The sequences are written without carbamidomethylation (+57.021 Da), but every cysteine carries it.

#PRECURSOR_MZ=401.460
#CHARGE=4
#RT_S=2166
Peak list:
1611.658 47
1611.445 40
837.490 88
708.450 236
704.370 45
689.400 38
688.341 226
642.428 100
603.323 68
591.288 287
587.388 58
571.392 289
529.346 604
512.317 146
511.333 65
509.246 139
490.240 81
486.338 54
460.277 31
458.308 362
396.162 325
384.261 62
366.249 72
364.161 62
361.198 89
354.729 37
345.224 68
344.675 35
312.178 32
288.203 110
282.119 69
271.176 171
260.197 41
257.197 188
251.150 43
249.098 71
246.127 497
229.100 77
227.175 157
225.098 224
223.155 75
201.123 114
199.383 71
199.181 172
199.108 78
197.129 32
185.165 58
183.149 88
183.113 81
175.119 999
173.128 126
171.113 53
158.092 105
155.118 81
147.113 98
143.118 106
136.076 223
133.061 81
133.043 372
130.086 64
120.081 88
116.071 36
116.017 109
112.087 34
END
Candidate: SHGNICPEHILVAR - 0.99
Mods: only the fixed ones | Elemental formula: C68H111N23O20S | Bond coverage: 10 of 13 | Organism: Schistosoma mansoni | Observed mass: 1601.811 Da
Fragment matches: y(1) at 175.119, y(3) at 345.224, y(4) at 458.308, y(5) at 571.392, y(6) at 708.450, y(6)^2 at 354.729, y(7) at 837.490, b(2) at 225.098, b(3) at 282.119, b(4) at 396.162, b(5) at 509.246, y(1)-NH3 at 158.092, internal PEH at 364.161, internal PEHILV at 689.400, R-NH3 immonium at 112.087, C(cam) immonium at 133.043

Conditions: Sampled organism(s): Schistosoma mansoni. The sample: material: esophageal fragment; time: adult, 45 days after mouse infection. The enzyme used for digestion was trypsin.